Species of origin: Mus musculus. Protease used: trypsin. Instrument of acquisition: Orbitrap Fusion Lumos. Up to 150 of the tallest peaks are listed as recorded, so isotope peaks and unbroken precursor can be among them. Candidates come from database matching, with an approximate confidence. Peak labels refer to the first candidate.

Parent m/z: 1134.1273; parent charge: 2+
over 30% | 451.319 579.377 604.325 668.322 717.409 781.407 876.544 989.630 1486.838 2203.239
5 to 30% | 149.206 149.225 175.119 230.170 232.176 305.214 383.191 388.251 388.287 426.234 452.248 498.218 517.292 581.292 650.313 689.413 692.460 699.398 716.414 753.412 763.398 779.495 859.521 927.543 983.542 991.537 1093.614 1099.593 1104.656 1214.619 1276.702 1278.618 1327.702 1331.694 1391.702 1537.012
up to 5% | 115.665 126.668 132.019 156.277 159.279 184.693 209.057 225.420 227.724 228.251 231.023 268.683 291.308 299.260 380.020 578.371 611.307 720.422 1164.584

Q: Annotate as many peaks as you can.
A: 305.214 (cleaved tag) | 383.191 (internal PLGD) | 426.234 (internal PSLQ) | 451.319 (y1+) | 452.248 (b1+) | 498.218 (internal PLGDD) | 517.292 (b2-CH4SO+) | 579.377 (y2+) | 581.292 (b2+) | 604.325 (b3-CH4SO+) | 650.313 (b3-H2O+) | 668.322 (b3+) | 692.460 (y3+) | 717.409 (b4-CH4SO+) | 753.412 (a4+) | 763.398 (b4-H2O+) | 779.495 (y4+) | 781.407 (b4+) | 859.521 (y5-NH3+) | 876.544 (y5+) | 927.543 (b6-CH4SO+) | 989.630 (y6+) | 991.537 (b6+) | 1099.593 (b8-CH4SO+) | 1104.656 (y7+) | 1214.619 (b9-CH4SO+) | 1276.702 (y9+) | 1278.618 (b9+) | 1327.702 (b10-CH4SO+) | 1391.702 (b10+) | 1486.838 (y11+)

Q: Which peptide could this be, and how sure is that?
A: {"[TMTpro]-M[Oxidation]ESLPLGDDLPSLQK[TMTpro]": "near certain, 99%"}

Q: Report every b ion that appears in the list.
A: b1, b2, b3, b4, b6, b9 and b10.

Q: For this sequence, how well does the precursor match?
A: The mass error is +1.1 ppm, as the calculated m/z is 1134.1261.